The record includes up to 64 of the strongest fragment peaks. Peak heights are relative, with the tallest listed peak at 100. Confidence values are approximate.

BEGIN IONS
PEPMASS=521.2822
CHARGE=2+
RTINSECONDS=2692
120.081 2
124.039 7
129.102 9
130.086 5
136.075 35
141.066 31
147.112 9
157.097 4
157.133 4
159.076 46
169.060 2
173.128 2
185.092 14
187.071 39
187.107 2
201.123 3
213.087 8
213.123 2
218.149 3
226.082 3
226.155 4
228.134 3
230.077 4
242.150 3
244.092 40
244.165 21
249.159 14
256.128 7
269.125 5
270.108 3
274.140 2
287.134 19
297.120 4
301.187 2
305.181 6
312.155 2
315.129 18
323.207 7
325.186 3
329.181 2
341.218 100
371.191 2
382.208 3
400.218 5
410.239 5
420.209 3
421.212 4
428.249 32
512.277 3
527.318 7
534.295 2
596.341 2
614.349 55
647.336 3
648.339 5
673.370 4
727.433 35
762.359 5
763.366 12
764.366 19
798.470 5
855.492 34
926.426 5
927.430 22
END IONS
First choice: GEGAISVSPPK
Certainty: almost certain
Chemical formula: C45H76N12O16; Calculated mass: 1040.5502 Da; Share of listed intensity explained: 71%; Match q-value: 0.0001; Residues the ladder does not order: G1-E2
What each peak is:
y1+: 147.112
y2+: 244.165
y3+: 341.218
y4+: 428.249
y5+: 527.318
y6+: 614.349
y7+: 727.433
y8+: 798.470
y9+: 855.492
b2+: 187.071
b3+: 244.092
b4+: 315.129
y1-H2O+: 129.102
y1-NH3+: 130.086
y2-H2O+: 226.155
y3-H2O+: 323.207
y4-H2O+: 410.239
y6-H2O+: 596.341
b2-H2O+: 169.060
b3-H2O+: 226.082
b4-H2O+: 297.120
a2+: 159.076
a4+: 287.134
precursor-H2O++: 512.277
SP-CO internal: 157.097
IS-CO internal: 173.128
SP internal: 185.092
SV internal: 187.107
IS internal: 201.123
GAI internal: 242.150
SVS-H2O internal: 256.128
SVS internal: 274.140
GAIS internal: 329.181
EGAI internal: 371.191

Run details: The sample was taken from Marchantia polymorpha. The peptides come from proteins digested with trypsin. The instrument was Orbitrap Exploris 480, and the fragmentation method was HCD.